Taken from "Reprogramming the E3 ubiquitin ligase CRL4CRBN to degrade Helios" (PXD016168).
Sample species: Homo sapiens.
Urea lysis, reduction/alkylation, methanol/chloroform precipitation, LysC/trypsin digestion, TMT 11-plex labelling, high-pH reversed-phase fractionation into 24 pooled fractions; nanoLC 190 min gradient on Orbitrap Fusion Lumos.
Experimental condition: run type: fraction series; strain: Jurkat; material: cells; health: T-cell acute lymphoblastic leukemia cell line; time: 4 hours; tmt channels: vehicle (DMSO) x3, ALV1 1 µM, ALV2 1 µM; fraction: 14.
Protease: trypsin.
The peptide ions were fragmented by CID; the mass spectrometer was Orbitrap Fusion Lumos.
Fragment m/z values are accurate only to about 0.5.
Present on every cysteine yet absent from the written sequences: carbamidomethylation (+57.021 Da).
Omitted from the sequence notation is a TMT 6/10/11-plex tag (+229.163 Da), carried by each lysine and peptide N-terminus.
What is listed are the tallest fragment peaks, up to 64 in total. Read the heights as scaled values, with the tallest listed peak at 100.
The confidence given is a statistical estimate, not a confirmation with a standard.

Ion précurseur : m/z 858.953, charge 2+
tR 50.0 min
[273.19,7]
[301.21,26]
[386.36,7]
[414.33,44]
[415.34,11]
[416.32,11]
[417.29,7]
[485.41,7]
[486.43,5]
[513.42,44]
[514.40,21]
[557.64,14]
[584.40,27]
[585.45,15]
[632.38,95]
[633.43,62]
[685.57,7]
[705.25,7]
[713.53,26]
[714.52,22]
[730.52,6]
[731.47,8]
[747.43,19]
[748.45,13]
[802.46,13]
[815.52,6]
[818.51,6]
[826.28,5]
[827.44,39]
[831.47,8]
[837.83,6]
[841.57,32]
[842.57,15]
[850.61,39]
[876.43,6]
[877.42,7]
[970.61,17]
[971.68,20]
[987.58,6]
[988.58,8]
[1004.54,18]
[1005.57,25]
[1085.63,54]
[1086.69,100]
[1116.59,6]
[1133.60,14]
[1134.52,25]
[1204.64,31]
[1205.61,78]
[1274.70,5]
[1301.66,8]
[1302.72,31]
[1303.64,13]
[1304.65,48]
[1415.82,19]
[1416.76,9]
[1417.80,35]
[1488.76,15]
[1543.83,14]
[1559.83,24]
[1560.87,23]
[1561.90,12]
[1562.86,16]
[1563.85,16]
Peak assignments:
416.32: y(3)
632.38: y(5)
747.43: y(6)
876.43: y(7)
1004.54: y(8)
1133.60: y(9)
1204.64: y(10)
1303.64: y(11)
1416.76: y(12)
301.21: b(1)
414.33: b(2)
513.42: b(3)
584.40: b(4)
713.53: b(5)
841.57: b(6)
970.61: b(7)
1085.63: b(8)
1301.66: b(10)
730.52: y(6)-NH3
987.58: y(8)-NH3
1116.59: y(9)-NH3
273.19: a(1)
386.36: a(2)
485.41: a(3)
685.57: a(5)
415.34: b(2) iso1
842.57: b(6) iso1
Assignment: ALVAEQEDSEIQR - 99%
PTMs: only the fixed ones; Elemental formula: C69[13C]4H122N19[15N]O27; Monoisotopic mass: 1715.8893 Da; Explained intensity: 41%; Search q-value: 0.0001; Organism: Homo sapiens; Neutral mass: 1715.891 Da; Order not shown by the fragments: S9-E10, I11-R13